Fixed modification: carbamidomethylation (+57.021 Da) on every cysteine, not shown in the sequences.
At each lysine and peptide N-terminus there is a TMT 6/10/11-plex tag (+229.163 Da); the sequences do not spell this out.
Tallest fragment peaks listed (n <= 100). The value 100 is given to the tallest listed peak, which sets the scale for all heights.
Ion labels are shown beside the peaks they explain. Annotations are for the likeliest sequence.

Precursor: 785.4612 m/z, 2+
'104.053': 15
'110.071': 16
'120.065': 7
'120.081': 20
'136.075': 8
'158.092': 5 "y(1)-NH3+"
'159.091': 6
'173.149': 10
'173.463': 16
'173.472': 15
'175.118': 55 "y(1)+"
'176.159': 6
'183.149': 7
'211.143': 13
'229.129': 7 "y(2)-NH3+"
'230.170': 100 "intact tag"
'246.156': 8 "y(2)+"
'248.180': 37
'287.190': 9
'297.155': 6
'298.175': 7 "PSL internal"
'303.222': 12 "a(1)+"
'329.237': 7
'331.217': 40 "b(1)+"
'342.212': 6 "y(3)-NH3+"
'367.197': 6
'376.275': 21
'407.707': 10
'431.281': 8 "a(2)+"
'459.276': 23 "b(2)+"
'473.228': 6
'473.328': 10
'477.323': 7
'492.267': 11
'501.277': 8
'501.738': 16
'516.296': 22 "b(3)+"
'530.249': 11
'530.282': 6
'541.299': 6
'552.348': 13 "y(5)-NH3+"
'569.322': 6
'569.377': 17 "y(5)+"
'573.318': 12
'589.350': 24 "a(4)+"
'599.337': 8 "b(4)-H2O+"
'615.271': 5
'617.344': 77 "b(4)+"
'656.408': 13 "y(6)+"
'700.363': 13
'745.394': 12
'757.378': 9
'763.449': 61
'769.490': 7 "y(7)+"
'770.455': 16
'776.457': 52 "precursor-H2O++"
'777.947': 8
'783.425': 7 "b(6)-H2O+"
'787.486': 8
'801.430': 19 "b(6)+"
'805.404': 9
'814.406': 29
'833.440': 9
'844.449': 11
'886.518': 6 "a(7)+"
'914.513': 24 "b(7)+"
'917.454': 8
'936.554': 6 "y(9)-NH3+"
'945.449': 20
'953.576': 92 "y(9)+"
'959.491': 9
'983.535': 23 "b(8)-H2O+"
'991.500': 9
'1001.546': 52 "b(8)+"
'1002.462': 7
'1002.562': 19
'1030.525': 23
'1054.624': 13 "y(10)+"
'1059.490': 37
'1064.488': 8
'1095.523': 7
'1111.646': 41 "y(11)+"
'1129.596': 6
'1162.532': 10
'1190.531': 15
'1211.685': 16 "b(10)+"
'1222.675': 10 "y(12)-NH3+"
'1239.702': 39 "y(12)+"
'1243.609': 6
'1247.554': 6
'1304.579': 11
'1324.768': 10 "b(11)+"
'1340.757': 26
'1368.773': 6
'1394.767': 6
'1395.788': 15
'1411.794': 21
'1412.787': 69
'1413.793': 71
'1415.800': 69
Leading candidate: TQGTPSLSPLLAR
Assignment confidence: 0.99
PTMs: only the fixed ones | Precursor mass error: -0.7 ppm | Explained intensity: 46% | Precursor neutral mass: 1568.908 Da

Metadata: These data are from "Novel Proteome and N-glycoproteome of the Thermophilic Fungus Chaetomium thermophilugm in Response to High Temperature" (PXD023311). The sample derives from Thermochaetoides thermophila. Conditions of this sample: strain: CGMCC 3.17990; material: mycelium; medium: CCM medium; time: 3 days growth; temperature: 30, 50 and 55 °C mixed in one TMT set; fraction: 9. Peptides were produced with trypsin as the protease. The fragmentation method was HCD, and the measurements were made on Q Exactive Plus.